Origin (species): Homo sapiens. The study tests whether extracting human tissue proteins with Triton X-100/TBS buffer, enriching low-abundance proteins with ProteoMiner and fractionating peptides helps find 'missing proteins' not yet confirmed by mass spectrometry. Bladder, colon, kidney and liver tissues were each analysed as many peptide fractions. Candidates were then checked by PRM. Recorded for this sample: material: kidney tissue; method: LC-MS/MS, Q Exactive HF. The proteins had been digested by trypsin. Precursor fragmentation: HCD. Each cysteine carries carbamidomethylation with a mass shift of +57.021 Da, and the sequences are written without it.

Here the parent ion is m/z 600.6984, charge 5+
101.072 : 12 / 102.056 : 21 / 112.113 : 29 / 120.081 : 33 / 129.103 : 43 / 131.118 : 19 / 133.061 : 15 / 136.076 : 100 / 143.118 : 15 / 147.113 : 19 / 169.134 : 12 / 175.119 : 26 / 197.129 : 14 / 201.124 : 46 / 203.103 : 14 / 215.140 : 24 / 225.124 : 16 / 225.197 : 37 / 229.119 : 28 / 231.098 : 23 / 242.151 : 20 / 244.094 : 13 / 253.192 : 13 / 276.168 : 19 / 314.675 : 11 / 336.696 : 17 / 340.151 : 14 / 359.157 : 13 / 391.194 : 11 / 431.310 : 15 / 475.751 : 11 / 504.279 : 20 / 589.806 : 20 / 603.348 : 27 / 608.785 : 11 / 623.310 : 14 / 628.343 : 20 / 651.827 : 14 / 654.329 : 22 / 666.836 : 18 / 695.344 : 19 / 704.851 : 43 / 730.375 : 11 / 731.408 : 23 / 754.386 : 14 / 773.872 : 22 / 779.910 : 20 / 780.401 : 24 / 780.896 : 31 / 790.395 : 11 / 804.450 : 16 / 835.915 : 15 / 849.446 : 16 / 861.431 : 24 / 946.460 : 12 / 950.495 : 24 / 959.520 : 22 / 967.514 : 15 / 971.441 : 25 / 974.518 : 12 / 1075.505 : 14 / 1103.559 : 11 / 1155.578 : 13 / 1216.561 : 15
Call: AFRDPLQDDTGLYVTEEVTSSEDKRK - 0.90
Mods: none
Elemental formula: C128H203N35O48
Theoretical neutral mass: 2998.4520 Da
Backbone bonds with an ion: 10 of 25
Order not fixed by the main ion series: A1-G11, E17-V18, S20-D23, K24-R25
Interpreted peaks: 101.072 immonium Q, 102.056 immonium E, 120.081 immonium F, 129.103 y1-H2O, 136.076 immonium Y, 147.113 y1, 431.310 y3, 475.751 y8²⁺, 589.806 y10²⁺, 608.785 b11²⁺, 654.329 y11²⁺, 704.851 y12²⁺, 754.386 y13²⁺, 835.915 y14²⁺, 849.446 y7, 950.495 y8, 1216.561 b11